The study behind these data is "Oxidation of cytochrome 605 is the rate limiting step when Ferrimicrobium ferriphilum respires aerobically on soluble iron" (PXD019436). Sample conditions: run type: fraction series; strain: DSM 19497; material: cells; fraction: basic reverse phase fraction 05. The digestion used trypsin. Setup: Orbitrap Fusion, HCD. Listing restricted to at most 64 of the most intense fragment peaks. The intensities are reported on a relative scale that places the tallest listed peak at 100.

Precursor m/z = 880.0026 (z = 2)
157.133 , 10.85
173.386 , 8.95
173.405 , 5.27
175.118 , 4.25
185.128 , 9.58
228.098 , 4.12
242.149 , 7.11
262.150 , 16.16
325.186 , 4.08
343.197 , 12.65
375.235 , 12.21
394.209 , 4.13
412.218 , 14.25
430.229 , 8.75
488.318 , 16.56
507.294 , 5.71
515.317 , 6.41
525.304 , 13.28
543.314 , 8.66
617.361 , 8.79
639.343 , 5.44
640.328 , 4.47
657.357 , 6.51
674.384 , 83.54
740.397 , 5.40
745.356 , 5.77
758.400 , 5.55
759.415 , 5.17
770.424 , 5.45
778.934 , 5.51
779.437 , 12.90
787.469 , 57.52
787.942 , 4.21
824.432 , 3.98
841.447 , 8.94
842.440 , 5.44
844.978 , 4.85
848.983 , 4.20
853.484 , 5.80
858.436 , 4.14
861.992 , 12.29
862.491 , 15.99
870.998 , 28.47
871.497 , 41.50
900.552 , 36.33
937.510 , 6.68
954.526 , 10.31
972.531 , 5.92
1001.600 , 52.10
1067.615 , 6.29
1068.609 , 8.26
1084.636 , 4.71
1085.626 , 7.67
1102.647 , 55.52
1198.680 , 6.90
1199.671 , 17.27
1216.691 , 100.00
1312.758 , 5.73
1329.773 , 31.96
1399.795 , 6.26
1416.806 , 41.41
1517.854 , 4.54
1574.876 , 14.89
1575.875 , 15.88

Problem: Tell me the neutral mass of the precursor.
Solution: 1757.991 Da. Working: subtract the proton mass 1.00728 from the m/z, then multiply by 2.

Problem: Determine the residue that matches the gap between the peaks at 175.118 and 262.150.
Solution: The residue matching the gap of 87.032 is serine (S), residue mass 87.032.

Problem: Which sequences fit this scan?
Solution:
* ALGTSLNTTLLGELLSR [confident, 99%]

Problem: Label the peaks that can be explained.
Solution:
  1216.691 y11
  674.384 y6
  787.469 y7
  1102.647 y10
  1001.600 y9
  871.497 precursor-17(2+)
  1416.806 y13
  900.552 y8
  1329.773 y12
  870.998 precursor-18(2+)
  1199.671 y11-17
  488.318 y4
  262.150 y2
  1575.875 y15 13C
  1574.876 y15
  412.218 b5-18
  525.304 b6-18
  343.197 b4
  375.235 y3
  157.133 a2
  954.526 b10-18
  185.128 b2
  841.447 b9-18
  617.361 y5
  430.229 b5
  543.314 b6
  1085.626 b11
  242.149 b3
  1198.680 y11-18
  657.357 b7
  515.317 a6
  1067.615 b11-18
  972.531 b10
  1312.758 y12-17
  758.400 b8
  778.934 y15-18(2+)
  639.343 b7-18
  740.397 b8-18
  1084.636 y10-18
  1517.854 y14
  640.328 b7-17
  175.118 y1
  787.942 y15(2+)
  325.186 b4-18

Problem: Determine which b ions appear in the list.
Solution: b2, b3, b4, b5, b6, b7, b8, b10 and b11.

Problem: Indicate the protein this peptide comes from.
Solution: NADH-quinone oxidoreductase (nqo3, A0A0D8FYQ4), residues 459 to 475.

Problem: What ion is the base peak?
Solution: Ion: y11. m/z: 1216.691. Corresponds to the last 11 residues (NTTLLGELLSR), charge 1+.